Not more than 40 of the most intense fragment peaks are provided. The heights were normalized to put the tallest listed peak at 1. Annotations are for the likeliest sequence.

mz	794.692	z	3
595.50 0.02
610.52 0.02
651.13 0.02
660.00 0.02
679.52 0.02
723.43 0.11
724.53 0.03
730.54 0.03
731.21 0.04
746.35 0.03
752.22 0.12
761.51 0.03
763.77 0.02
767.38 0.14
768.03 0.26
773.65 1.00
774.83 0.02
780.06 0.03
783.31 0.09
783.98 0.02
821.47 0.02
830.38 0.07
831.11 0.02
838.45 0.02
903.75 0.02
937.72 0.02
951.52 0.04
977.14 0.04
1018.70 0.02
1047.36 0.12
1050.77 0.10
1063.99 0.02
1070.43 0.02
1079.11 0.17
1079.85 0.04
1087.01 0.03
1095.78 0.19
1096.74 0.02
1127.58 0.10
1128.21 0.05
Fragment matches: 723.43 is y6, 595.50 is y10 2+, 660.00 is y11 2+, 977.14 is y16 2+, 1050.77 is y17 2+, 1079.11 is y18 2+, 1127.58 is y19 2+, 1047.36 is b18 2+ or b9-NH3
Top hit: KPGM[+15.9949]FFNPEESELDLTYGNR plus a sodium ion in place of a proton (+21.982 Da), site not determined
Match confidence: 0.85
Alternatives: KP[+15.9949]GMFFNPEESELDLTYGNR plus a sodium ion in place of a proton (+21.982 Da), site not determined - 0.05
Too few site-determining ions to place the modification firmly.
From protein: Glucose-6-phosphate 1-dehydrogenase (G6PD, P11413)
Position in protein: 408-427
Species: Homo sapiens

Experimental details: This one is from Homo sapiens. Recorded for this sample: strain: HEK293T; material: Flag-immunopurified G6PD from cells; genotype: G6PD site-specific acetyl-lysine K403; extract: in-gel trypsin digest of G6PD band. Digestion protease: trypsin. Instrument and fragmentation method: LTQ Orbitrap, CID. Fragment m/z values are accurate only to about 0.5.